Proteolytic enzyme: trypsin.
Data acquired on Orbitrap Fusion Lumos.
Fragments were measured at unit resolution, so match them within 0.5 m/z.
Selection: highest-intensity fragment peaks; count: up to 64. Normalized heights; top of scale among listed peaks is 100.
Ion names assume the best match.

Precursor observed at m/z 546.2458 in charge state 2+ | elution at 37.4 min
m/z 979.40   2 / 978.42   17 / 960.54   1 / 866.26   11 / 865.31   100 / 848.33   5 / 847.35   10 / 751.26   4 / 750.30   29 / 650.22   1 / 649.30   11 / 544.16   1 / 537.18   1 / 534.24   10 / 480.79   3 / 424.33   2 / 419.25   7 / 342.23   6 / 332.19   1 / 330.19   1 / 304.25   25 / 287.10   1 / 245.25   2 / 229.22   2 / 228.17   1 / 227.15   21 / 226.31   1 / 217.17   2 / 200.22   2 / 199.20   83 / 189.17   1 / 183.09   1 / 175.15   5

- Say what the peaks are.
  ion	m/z
y1 +R	175.15
y2 +E	304.25
y3 +D	419.25
y4 +D	534.24
y5 +D	649.30
y6 +T	750.30
y7 +D	865.31
y8 +L	978.42
b2 +LL	227.15
b3 +D	342.23
y7-18	847.35
y7-18(2+)	424.33
y8-18(2+)	480.79
a2	199.20
y5 isotope	650.22
y6 isotope	751.26
y7 isotope	866.26
y8 isotope	979.40

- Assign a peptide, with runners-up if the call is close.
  {"LLDTDDDER": "very strong, 99%"}